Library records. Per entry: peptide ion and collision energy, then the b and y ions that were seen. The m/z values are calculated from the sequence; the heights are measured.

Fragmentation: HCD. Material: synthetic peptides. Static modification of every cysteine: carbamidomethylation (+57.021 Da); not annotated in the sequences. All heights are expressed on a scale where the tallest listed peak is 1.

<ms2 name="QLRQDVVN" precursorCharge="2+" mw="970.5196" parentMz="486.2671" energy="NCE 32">
<masses>133.061 232.129 321.172 370.706 398.251 641.337 730.384 740.405 839.473</masses>
<heights>0.76 0.17 0.22 0.05 0.05 1.00 0.04 0.95 0.40</heights>
<ion>"y1" "y2" "b5++" "b6++" "b3" "b5" "y6" "b6" "b7"</ion>
</ms2>

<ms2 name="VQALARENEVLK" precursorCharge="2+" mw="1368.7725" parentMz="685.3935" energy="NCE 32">
<masses>147.113 228.134 260.197 299.171 359.265 441.743 506.265 536.311 555.799 571.830 602.351 635.859 639.394 731.393 768.436 882.479 887.495 958.532 1011.522 1071.616 1110.590 1142.653 1223.674 1270.711</masses>
<heights>0.57 0.45 0.62 0.24 0.13 0.02 0.42 0.02 0.07 0.12 0.02 0.22 0.04 0.01 0.04 0.07 0.04 0.12 1.00 0.11 0.85 0.50 0.51 0.02</heights>
<ion>"y1" "b2" "y2" "b3" "y3" "b8++" "b9++" "y9++" "b10++" "y10++" "y5" "y11++" "b6" "y6" "b7" "b8" "y7" "y8" "b9" "y9" "b10" "y10" "b11" "y11"</ion>
</ms2>

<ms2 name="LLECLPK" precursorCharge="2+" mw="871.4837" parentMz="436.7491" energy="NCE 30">
<masses>147.113 227.175 244.166 357.250 380.207 516.249 517.280 646.323 759.407</masses>
<heights>0.06 0.17 0.70 0.10 0.04 0.04 0.18 1.00 0.60</heights>
<ion>"y1" "b2" "y2" "y3" "y6++" "b4" "y4" "y5" "y6"</ion>
</ms2>

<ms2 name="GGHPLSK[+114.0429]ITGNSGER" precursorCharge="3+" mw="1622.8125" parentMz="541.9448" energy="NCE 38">
<masses>115.050 175.119 181.095 252.109 349.162 361.183 396.212 448.215 462.246 549.278 562.258 581.794 619.279 686.863 720.327 791.416 833.411 904.500 1075.549 1162.581 1275.665</masses>
<heights>0.04 0.17 0.01 0.53 0.05 0.07 0.02 0.19 0.14 0.11 0.18 0.01 0.66 0.02 1.00 0.08 0.24 0.02 0.02 0.06 0.01</heights>
<ion>"b2" "y1" "y3++" "b3" "b4" "y3" "b7++" "y4" "b5" "b6" "y5" "y10++" "y6" "y12++" "y7" "b7" "y8" "b8" "y9" "y10" "y11"</ion>
</ms2>

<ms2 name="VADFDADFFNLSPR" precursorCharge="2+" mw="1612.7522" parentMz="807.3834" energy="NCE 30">
<masses>171.113 175.119 272.172 286.140 359.204 433.208 472.288 548.235 586.331 619.272 733.399 880.468 995.495 1066.532 1181.559 1328.627 1443.654 1514.691</masses>
<heights>0.47 0.08 0.48 1.00 0.76 0.09 0.21 0.17 0.44 0.06 0.59 0.75 0.80 0.77 0.87 0.30 0.33 0.08</heights>
<ion>"b2" "y1" "y2" "b3" "y3" "b4" "y4" "b5" "y5" "b6" "y6" "y7" "y8" "y9" "y10" "y11" "y12" "y13"</ion>
</ms2>

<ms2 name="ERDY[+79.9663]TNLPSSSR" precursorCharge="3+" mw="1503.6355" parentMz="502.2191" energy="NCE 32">
<masses>175.119 262.151 267.138 349.183 401.178 430.153 436.215 486.695 533.268 644.208 646.352 745.255 859.298 972.382</masses>
<heights>0.03 0.01 0.25 0.06 0.02 0.01 0.28 0.04 1.00 0.05 0.02 0.04 0.36 0.05</heights>
<ion>"y1" "y2" "y5++" "y3" "b3" "b6++" "y4" "b7++" "y5" "b4" "y6" "b5" "b6" "b7"</ion>
</ms2>

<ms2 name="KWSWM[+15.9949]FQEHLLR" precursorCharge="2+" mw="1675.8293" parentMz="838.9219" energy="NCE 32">
<masses>175.119 288.203 315.182 401.287 402.214 538.346 545.279 588.293 638.319 638.782 667.389 681.835 774.874 795.447 942.516 1089.551 1275.630 1362.662 1502.725 1548.742</masses>
<heights>0.63 0.32 0.44 0.29 0.24 0.90 0.08 0.10 0.14 0.07 0.44 0.27 0.17 0.51 1.00 0.32 0.29 0.69 0.07 0.17</heights>
<ion>"y1" "y2" "b2" "y3" "b3" "y4" "y8++" "b4" "y9++" "b9++" "y5" "y10++" "y11++" "y6" "y7" "y8" "y9" "y10" "b11" "y11"</ion>
</ms2>

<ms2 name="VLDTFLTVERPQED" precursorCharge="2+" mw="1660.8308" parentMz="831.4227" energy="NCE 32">
<masses>213.160 328.187 429.234 488.199 576.303 644.300 773.342 872.411 973.458 1086.543 1174.647 1233.611 1334.659 1449.686 1562.770</masses>
<heights>0.22 0.16 0.12 0.19 0.07 0.23 0.43 0.37 1.00 0.68 0.10 0.31 0.15 0.29 0.03</heights>
<ion>"b2" "b3" "b4" "y4" "b5" "y5" "y6" "y7" "y8" "y9" "b10" "y10" "y11" "y12" "y13"</ion>
</ms2>

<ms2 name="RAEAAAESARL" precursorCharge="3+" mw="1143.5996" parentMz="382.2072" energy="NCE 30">
<masses>132.102 223.640 228.146 288.203 357.188 359.240 428.225 446.272 499.262 570.299 575.315 646.352 699.342 717.389</masses>
<heights>0.04 0.03 0.04 0.07 0.29 0.20 0.75 0.85 1.00 0.43 0.57 0.26 0.05 0.02</heights>
<ion>"y1" "y4++" "b2" "y2" "b3" "y3" "b4" "y4" "b5" "b6" "y5" "y6" "b7" "y7"</ion>
</ms2>